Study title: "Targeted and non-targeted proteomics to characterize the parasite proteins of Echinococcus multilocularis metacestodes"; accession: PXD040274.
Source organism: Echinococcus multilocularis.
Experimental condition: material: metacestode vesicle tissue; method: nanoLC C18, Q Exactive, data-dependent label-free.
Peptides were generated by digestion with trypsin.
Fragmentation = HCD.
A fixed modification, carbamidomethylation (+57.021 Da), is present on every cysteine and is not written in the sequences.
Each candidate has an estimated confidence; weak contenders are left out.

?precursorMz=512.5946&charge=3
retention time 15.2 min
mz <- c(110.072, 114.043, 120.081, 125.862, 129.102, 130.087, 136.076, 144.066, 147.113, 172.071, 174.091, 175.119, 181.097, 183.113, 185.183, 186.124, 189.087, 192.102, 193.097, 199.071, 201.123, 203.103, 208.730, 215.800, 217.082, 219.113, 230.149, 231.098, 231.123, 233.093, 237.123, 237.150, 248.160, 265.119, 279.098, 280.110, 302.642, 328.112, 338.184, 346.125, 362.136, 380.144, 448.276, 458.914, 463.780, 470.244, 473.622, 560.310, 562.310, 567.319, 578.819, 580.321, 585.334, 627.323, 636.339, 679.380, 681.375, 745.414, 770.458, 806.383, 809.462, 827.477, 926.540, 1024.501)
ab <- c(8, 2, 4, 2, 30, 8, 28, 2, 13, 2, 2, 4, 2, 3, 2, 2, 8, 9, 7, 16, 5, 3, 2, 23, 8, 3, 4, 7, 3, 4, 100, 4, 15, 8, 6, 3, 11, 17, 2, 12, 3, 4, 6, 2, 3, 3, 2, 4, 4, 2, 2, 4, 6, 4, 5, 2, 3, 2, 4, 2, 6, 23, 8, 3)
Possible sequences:
  TYDTEVGGKHTVTK [99%]
PTMs: none | Elemental formula: C66H106N18O24 | Matched intensity: 75% | Bonds covered: 9 of 13 | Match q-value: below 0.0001 | Organism: Echinococcus multilocularis | Order not shown by the fragments: T1-Y2, T4-E5, G8-K9, T11-V12
Fragment ions: 237.123 (a2) | 129.102 (y1-H2O) | 136.076 (imm. Y) | 827.477 (y8) | 328.112 (internal DTE-H2O) | 199.071 (internal DT-H2O) | 248.160 (y2) | 147.113 (y1) | 346.125 (internal DTE) | 926.540 (y9) | 189.087 (internal DT-CO) | 265.119 (b2) | 110.072 (imm. H) | 217.082 (internal DT) | 130.087 (y1-NH3) | 231.098 (internal TE) | 585.334 (y5) | 279.098 (internal YD) | 448.276 (y4) | 809.462 (y8-H2O) | 201.123 (internal TV) | 636.339 (y12 2+) | 380.144 (b3) | 627.323 (y12-H2O 2+) | 230.149 (y2-H2O) | 770.458 (y7) | 203.103 (internal TE-CO) | 183.113 (internal TV-H2O) | 463.780 (y9 2+) | 362.136 (b3-H2O) | 186.124 (internal GK) | 578.819 (y11 2+) | 338.184 (internal HTV) | 567.319 (y5-H2O)